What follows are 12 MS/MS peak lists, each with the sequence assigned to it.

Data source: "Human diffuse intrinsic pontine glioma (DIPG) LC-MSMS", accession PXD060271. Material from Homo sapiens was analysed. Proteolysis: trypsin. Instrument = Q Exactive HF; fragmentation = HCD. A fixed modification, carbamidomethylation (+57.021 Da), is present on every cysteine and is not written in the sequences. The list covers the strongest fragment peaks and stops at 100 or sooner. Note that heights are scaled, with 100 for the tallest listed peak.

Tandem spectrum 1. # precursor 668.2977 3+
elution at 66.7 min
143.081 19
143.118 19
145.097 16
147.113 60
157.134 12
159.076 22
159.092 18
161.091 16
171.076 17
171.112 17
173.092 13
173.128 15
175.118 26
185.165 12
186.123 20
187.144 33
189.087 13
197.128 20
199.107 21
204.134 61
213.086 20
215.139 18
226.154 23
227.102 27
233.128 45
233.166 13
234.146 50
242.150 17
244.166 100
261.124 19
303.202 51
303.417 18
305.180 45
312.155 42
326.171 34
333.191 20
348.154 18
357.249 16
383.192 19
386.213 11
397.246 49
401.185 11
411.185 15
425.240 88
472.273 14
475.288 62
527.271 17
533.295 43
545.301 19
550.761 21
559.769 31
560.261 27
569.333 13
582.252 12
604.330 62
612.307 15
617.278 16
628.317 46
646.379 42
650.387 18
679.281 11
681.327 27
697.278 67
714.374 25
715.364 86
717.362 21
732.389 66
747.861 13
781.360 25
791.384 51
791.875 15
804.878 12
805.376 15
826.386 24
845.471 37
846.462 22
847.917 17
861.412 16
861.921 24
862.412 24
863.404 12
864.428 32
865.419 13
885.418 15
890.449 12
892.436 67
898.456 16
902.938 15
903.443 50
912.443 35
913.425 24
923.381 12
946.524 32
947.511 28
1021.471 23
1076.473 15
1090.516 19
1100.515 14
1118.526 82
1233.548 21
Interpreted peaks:
147.113 y1+
159.092 immonium W
161.091 a2+
171.076 b2-H2O+
189.087 b2+
333.191 y2+
527.271 y4+
550.761 y9-H2O++
559.769 y9++
617.278 y10++
628.317 y5+
791.384 y6+
892.436 y7+
1021.471 y8+
1100.515 y9-H2O+
1118.526 y9+
1233.548 y10+
ID: STPYSAYDPETYTGHWK
Est. probability: 99%
Runners-up: none found
Precursor mass error: -1.6 ppm

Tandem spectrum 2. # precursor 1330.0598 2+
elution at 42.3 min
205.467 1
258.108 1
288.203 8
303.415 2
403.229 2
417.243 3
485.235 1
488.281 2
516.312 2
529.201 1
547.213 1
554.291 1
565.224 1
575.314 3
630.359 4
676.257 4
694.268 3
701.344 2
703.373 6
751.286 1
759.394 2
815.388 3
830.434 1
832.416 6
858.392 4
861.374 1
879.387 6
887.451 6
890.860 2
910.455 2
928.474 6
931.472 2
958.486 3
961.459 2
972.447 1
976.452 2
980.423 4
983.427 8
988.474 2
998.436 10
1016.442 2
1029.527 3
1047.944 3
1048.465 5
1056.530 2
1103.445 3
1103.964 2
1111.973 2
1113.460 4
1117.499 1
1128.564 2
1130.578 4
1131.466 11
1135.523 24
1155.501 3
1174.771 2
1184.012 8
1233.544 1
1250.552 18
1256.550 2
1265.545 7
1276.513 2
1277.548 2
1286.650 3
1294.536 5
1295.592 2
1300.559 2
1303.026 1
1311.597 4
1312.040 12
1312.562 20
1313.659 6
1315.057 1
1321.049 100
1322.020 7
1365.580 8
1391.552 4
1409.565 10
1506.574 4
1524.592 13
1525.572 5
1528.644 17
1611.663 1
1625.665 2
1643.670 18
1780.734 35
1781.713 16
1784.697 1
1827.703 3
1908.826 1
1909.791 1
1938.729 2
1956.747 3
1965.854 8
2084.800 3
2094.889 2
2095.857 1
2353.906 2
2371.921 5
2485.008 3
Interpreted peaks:
258.108 int(QE)
288.203 y2+
417.243 y3+
488.281 y4+
547.213 b5-H2O+
565.224 b5+
575.314 y5+
676.257 b6-H2O+
694.268 b6+
703.373 y6+
751.286 b7+
815.388 y7-NH3+
832.416 y7+
861.374 b8-H2O+
879.387 b8+
890.860 y15++
961.459 y8+
983.427 y17++
998.436 b9-H2O+
1016.442 b9+
1047.944 y18++
1103.445 y19-NH3++
1111.973 y19++
1113.460 b10-H2O+
1117.499 y10-H2O+
1131.466 b10+
1135.523 y10+
1155.501 y20++
1184.012 y21++
1233.544 y11-NH3+
1250.552 y11+
1256.550 y22-H2O++
1265.545 y22++
1276.513 b11-H2O+
1294.536 b11+
1321.049 prec-H2O++
1365.580 y12+
1391.552 b12-H2O+
1409.565 b12+
1506.574 b13-H2O+
1524.592 b13+
1528.644 y13+
1625.665 y14-H2O+
1643.670 y14+
1780.734 y15+
1827.703 b16+
1908.826 y16+
1938.729 b17-H2O+
1956.747 b17+
1965.854 y17+
2084.800 b18+
2094.889 y18+
2353.906 b21-H2O+
2371.921 b21+
2485.008 b22+
ID: EYGSQEGKHDYDDSSEEQSAEIR
Est. probability: 99%
Runners-up: none found
Precursor mass error: +3.6 ppm

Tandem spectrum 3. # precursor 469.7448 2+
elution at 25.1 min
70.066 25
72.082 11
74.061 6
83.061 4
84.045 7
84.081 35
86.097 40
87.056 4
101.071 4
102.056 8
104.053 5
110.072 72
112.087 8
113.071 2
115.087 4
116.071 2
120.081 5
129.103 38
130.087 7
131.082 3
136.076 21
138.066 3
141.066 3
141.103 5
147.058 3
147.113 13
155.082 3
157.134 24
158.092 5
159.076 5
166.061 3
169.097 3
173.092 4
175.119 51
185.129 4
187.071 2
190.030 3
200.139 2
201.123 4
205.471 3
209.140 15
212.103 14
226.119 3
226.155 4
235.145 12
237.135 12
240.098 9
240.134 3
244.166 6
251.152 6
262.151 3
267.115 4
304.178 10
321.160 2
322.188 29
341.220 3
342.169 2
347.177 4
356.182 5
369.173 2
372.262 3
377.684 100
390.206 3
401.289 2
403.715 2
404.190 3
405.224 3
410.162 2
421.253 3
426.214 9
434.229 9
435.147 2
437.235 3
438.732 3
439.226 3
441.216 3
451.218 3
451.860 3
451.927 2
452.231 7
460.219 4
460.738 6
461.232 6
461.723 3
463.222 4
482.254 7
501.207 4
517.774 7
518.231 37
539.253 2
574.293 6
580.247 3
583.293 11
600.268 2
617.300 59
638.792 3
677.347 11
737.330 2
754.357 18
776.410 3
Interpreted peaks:
72.082 immonium V
86.097 immonium L/I
87.056 immonium N
110.072 immonium H
112.087 immonium R-NH3
157.134 a2+
158.092 y1-NH3+
175.119 y1+
185.129 b2+
209.140 int(HV-CO)
237.135 int(HV)
251.152 int(LH)
304.178 b3-H2O+
322.188 b3+
369.173 y6-NH3++
377.684 y6++
404.190 y3+
421.253 b4+
434.229 y7++
460.738 prec-H2O++
461.232 prec-NH3++
501.207 y4-NH3+
518.231 y4+
600.268 y5-NH3+
617.300 y5+
737.330 y6-NH3+
754.357 y6+
ID: ALHVNNDR
Est. probability: 99%
Runners-up: none found
Precursor mass error: +2.2 ppm

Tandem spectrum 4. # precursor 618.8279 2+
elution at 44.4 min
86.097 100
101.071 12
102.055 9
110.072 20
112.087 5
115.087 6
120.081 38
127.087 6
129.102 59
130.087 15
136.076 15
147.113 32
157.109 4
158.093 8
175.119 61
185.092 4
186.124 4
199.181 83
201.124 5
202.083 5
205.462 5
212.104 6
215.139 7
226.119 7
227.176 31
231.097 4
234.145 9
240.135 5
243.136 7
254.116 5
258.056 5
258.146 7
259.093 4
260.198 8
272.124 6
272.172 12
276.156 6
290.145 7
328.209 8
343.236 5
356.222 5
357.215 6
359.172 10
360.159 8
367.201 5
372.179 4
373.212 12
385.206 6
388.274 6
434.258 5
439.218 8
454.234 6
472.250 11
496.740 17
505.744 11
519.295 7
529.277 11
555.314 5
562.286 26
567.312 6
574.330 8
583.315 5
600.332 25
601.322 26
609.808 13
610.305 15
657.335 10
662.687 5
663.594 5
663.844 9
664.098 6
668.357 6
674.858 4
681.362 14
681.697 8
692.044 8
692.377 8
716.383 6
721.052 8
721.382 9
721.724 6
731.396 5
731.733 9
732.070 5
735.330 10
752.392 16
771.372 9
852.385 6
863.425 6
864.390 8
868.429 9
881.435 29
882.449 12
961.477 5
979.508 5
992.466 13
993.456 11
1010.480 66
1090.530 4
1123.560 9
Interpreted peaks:
86.097 immonium L/I
102.055 immonium E
129.102 y1-H2O+
130.087 y1-NH3+
136.076 immonium Y
147.113 y1+
199.181 a2+
215.139 int(LE-CO)
227.176 b2+
231.097 int(EE-CO)
243.136 int(LE)
258.146 y2-H2O+
259.093 int(EE)
276.156 y2+
356.222 b3+
372.179 int(LEE)
439.218 y3+
472.250 b8-H2O++
496.740 y8-H2O++
505.744 y8++
562.286 y9++
567.312 y4+
610.305 prec-NH3++
681.362 y5+
752.392 y6+
863.425 y7-H2O+
881.435 y7+
992.466 y8-H2O+
993.456 y8-NH3+
1010.480 y8+
1090.530 b9+
1123.560 y9+
ID: LLEEANKYEK
Est. probability: 99%
Runners-up: none found
Precursor mass error: +1.2 ppm

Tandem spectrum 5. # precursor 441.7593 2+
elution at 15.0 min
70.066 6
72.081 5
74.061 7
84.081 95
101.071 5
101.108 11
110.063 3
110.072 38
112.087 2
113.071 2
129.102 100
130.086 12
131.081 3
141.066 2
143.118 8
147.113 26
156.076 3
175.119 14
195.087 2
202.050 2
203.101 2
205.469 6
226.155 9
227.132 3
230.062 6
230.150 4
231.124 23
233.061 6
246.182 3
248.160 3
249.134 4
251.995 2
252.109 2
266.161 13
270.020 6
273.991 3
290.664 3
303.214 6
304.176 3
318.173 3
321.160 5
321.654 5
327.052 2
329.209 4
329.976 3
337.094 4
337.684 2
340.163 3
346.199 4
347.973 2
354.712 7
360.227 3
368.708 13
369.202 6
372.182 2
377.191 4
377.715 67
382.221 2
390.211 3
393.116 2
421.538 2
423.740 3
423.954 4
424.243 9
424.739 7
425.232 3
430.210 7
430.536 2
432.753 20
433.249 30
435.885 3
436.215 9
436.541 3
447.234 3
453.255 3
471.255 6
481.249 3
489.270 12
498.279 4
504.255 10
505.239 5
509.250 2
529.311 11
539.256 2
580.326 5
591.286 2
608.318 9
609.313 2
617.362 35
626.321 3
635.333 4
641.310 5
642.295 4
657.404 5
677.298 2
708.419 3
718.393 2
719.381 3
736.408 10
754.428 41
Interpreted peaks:
72.081 immonium V
84.081 immonium K-NH3
101.108 a1+
110.072 immonium H
129.102 y1-H2O+
130.086 y1-NH3+
147.113 y1+
246.182 y2+
249.134 b2-NH3+
266.161 b2+
360.227 y3+
368.708 b6++
369.202 y6-NH3++
377.715 y6++
432.753 prec-H2O++
433.249 prec-NH3++
471.255 y4-H2O+
489.270 y4+
509.250 int(HKEN)
617.362 y5+
708.419 a6+
718.393 b6-H2O+
719.381 b6-NH3+
736.408 b6+
754.428 y6+
ID: KHKENVK
Est. probability: 90%
Runners-up: none found
Precursor mass error: -4.8 ppm

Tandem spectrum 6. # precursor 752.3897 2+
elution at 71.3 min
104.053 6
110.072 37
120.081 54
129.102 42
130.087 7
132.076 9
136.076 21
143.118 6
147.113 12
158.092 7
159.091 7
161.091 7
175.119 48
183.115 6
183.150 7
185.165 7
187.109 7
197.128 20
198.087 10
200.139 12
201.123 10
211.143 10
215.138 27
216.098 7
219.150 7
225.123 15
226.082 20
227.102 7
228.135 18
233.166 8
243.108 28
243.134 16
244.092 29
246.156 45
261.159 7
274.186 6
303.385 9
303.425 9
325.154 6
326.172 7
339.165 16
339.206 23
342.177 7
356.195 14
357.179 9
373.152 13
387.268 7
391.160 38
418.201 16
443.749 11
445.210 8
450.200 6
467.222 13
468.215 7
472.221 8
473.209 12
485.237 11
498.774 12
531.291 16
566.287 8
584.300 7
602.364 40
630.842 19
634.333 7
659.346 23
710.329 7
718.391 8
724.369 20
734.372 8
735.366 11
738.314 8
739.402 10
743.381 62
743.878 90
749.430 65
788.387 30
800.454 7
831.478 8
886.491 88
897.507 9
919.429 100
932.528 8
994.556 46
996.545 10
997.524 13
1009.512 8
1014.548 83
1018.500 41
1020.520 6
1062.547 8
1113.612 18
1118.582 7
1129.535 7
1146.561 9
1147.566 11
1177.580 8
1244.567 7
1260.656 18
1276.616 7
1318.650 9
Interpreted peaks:
110.072 immonium H
120.081 immonium F
158.092 y1-NH3+
175.119 y1+
200.139 int(VQ-CO)
216.098 a2+
226.082 b2-H2O+
228.135 int(VQ)
244.092 b2+
274.186 y2+
373.152 b3-H2O+
387.268 y3+
391.160 b3+
443.749 y7++
472.221 b4-H2O+
473.209 b4-NH3+
498.774 y8-H2O++
602.364 y5+
630.842 y10++
738.314 b6-NH3+
743.381 prec-H2O++
743.878 prec-NH3++
749.430 y6+
886.491 y7+
996.545 y8-H2O+
997.524 y8-NH3+
1014.548 y8+
1113.612 y9+
ID: QDFVQHFSQIVR
Est. probability: 99%
Runners-up: none found
Precursor mass error: +1.2 ppm

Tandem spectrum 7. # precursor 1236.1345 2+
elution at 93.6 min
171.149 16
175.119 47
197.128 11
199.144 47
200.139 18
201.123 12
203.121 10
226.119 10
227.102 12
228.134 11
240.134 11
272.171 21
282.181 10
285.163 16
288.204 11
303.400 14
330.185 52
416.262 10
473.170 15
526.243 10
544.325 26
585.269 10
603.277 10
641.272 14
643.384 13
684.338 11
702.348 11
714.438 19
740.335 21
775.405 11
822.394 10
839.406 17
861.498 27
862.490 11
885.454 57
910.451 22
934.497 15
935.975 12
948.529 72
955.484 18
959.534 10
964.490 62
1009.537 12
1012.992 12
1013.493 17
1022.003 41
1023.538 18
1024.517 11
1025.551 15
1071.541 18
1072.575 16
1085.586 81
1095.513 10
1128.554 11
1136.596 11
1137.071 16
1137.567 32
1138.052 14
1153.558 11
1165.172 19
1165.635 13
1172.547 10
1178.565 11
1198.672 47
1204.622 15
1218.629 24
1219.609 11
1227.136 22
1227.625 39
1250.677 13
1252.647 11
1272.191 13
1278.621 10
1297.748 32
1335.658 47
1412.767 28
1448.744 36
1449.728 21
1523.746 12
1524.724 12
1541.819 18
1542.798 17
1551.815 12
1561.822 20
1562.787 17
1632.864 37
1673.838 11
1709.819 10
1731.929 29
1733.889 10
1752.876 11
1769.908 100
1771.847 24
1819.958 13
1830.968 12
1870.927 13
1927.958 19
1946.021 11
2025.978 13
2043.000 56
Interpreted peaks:
175.119 y1+
526.243 b5+
641.272 b6+
740.335 b7+
775.405 b8-CH4SO+
839.406 b8+
910.451 b9+
934.497 y8+
959.534 b10-CH4SO+
1023.538 b10+
1136.596 b11+
1227.136 prec-H2O++
1227.625 prec-NH3++
1278.621 y11+
1335.658 y12+
1448.744 y13+
1561.822 y14+
1632.864 y15+
1731.929 y16+
1830.968 y17+
1946.021 y18+
ID: GHM(ox)LADVVAIIGTQDIVFGEVDR
Est. probability: 90%
Runners-up: none found
Precursor mass error: +0.7 ppm

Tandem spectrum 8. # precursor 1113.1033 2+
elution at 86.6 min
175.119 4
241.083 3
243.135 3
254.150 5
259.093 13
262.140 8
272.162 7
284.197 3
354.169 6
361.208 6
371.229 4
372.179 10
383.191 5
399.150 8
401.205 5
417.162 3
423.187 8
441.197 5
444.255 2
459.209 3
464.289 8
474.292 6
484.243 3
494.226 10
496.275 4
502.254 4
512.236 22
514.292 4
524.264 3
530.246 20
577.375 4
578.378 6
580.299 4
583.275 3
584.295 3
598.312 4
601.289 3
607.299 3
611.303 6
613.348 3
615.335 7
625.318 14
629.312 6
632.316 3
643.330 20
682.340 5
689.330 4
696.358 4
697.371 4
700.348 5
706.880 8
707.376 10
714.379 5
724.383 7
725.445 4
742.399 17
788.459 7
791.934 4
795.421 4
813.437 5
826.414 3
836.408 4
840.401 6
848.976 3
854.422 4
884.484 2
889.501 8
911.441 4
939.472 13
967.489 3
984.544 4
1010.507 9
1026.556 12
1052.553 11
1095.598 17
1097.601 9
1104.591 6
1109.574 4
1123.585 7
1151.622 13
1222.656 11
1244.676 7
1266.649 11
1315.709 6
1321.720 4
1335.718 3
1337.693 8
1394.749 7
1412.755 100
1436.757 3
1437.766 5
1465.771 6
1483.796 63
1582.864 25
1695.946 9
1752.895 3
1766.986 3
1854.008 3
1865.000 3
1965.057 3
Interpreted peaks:
241.083 b2-H2O+
243.135 int(EL)
254.150 int(LSA-H2O)
259.093 b2+
262.140 y2+
272.162 int(LSA)
284.197 int(ALV)
354.169 b3-H2O+
361.208 y3+
371.229 int(SALV)
372.179 b3+
401.205 int(ELSA)
441.197 b4-H2O+
459.209 b4+
474.292 y4+
502.254 a5+
512.236 b5-H2O+
524.264 int(PAFAH)
530.246 b5+
615.335 a6+
625.318 b6-H2O+
643.330 b6+
706.880 y13++
707.376 y13++ 13C
724.383 b7-H2O+
742.399 b7+
788.459 y7+
791.934 y15++
795.421 b8-H2O+
813.437 b8+
889.501 y8+
1026.556 y9+
1097.601 y10+
1104.591 prec-NH3++
1244.676 y11+
1315.709 y12+
1394.749 y13-H2O+
1412.755 y13+
1465.771 y14-H2O+
1483.796 y14+
1582.864 y15+
1695.946 y16+
1766.986 y17+
1854.008 y18+
1865.000 b18+
ID: EELSALVAPAFAHTSQVLVDK
Est. probability: 99%
Runners-up: none found
Precursor mass error: +8.1 ppm

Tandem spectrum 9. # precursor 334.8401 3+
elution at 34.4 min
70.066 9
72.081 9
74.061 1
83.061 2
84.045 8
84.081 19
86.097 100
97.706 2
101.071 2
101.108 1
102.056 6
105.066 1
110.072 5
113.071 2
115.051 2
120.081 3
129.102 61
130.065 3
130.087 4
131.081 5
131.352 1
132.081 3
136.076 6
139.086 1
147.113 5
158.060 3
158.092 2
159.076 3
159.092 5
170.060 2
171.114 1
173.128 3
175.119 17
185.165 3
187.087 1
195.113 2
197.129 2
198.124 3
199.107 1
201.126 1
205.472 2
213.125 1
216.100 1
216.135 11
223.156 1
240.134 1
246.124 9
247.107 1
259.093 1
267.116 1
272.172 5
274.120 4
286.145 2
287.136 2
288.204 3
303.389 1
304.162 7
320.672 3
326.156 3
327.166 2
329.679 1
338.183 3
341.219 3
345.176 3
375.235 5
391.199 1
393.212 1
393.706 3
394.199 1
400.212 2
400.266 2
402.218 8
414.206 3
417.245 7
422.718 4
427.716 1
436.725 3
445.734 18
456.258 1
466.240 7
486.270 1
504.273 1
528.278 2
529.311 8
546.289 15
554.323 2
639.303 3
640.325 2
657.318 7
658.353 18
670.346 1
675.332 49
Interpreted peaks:
70.066 immonium P
84.045 immonium E-H2O
84.081 immonium K-NH3
101.108 immonium K
102.056 immonium E
131.081 a2+
158.092 y1-NH3+
159.076 b2+
159.092 immonium W
175.119 y1+
272.172 y2+
320.672 y5-H2O++
329.679 y5++
400.266 y3+
414.206 y6-NH3++
422.718 y6++
466.240 y7++
529.311 y4+
658.353 y5+
ID: ASWEEKPR
Est. probability: 99%
Runners-up: none found
Precursor mass error: +5.4 ppm

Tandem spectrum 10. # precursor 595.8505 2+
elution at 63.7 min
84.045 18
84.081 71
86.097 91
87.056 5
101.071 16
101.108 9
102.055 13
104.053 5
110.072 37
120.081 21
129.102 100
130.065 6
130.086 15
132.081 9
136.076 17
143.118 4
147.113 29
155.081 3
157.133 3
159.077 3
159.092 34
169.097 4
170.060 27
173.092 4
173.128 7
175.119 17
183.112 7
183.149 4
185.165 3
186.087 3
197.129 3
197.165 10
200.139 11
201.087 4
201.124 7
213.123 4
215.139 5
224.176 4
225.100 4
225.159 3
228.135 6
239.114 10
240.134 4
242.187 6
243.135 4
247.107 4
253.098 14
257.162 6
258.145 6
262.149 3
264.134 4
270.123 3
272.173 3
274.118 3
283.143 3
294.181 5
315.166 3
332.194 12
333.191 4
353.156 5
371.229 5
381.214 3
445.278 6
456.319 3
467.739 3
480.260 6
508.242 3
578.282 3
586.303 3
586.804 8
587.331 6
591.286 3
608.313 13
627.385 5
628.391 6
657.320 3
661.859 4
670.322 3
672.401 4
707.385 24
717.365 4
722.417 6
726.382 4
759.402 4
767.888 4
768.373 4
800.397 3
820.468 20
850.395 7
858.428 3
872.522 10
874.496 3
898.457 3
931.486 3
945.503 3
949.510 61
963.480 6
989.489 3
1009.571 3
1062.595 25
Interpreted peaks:
84.045 immonium E-H2O
84.081 immonium K-NH3
86.097 immonium L/I
101.071 immonium Q
101.108 a1+
102.055 immonium E
120.081 immonium F
175.119 y1+
224.176 b2-H2O+
225.159 b2-NH3+
242.187 b2+
262.149 y2+
333.191 y3+
371.229 b3+
480.260 y4+
587.331 prec-NH3++
591.286 y5-NH3+
608.313 y5+
707.385 y6+
820.468 y7+
949.510 y8+
1062.595 y9+
ID: KIEIVQFASR
Est. probability: 99%
Runners-up: none found
Precursor mass error: +3.8 ppm

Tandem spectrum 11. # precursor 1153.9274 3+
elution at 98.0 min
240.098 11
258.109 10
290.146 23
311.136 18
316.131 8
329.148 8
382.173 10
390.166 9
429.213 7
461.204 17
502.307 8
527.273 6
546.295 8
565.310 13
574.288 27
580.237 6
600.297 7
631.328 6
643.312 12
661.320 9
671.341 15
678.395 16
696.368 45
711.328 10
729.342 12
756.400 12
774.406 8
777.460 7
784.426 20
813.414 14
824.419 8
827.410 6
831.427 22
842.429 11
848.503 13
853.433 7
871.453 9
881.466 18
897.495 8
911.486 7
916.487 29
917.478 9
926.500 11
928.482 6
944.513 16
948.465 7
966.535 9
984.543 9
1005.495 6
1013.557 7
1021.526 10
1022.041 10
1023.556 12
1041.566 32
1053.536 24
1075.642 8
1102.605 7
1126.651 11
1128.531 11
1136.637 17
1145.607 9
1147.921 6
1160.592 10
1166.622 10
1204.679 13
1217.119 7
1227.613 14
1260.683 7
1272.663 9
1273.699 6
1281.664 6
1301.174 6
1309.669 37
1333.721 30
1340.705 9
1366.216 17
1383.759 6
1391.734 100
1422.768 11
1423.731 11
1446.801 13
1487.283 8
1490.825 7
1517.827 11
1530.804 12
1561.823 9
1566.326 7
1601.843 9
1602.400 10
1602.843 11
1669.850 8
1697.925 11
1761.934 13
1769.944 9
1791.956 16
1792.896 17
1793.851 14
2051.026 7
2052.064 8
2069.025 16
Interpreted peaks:
240.098 b2-H2O+
258.109 b2+
290.146 y2+
311.136 b3-H2O+
329.148 b3+
382.173 b4-H2O+
527.273 y9++
631.328 y5+
696.368 y12++
711.328 b7-H2O+
729.342 b7+
824.419 b8-H2O+
842.429 b8+
916.487 y8+
944.513 y17-NH3++
1021.526 y18++
1053.536 y9+
1147.921 prec-H2O+++
1160.592 y20++
1166.622 y10+
1217.119 y21++
1272.663 b23++
1301.174 b24++
1309.669 y23++
1366.216 y24++
1391.734 y12+
1422.768 y25++
1487.283 y26++
1490.825 y13+
1530.804 y27++
1561.823 y14+
1566.326 y28++
1601.843 y29++
1791.956 y16+
2051.026 b19-H2O+
2069.025 b19+
ID: EQAASELIGQLYDHITEAVPQLHGEVLLDDR
Est. probability: 99%
Runners-up: none found
Precursor mass error: +8.3 ppm

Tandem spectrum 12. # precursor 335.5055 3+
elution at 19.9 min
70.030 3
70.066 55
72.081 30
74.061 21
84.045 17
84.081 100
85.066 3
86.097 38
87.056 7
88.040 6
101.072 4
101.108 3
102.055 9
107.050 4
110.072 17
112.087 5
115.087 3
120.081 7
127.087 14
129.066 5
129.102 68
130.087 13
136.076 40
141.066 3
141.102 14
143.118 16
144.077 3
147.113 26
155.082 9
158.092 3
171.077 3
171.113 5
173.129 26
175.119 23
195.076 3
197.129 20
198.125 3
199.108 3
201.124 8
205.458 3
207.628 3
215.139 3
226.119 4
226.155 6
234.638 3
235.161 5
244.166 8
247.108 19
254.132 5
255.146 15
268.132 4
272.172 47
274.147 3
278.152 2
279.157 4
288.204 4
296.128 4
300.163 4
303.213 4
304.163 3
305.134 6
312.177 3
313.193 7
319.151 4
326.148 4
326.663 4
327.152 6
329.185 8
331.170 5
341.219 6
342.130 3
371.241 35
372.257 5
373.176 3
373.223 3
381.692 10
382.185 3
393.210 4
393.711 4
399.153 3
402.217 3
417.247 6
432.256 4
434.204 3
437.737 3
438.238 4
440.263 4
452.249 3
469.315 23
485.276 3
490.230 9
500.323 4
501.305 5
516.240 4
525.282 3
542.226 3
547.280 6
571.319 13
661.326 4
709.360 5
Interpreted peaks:
74.061 y1++
84.045 immonium E-H2O
84.081 immonium K-NH3
86.097 immonium L/I
87.056 immonium N
88.040 immonium D
101.108 immonium K
102.055 a1+
112.087 immonium R-NH3
129.102 y1-H2O+
130.087 y1-NH3+
147.113 y1+
207.628 y3-H2O++
215.139 a2+
274.147 y4++
303.213 y2+
331.170 y5++
373.176 y6-NH3++
381.692 y6++
432.256 y3+
438.238 y7++
547.280 y4+
661.326 y5+
ID: ELTNDERK
Est. probability: 99%
Runners-up: none found
Precursor mass error: +1.2 ppm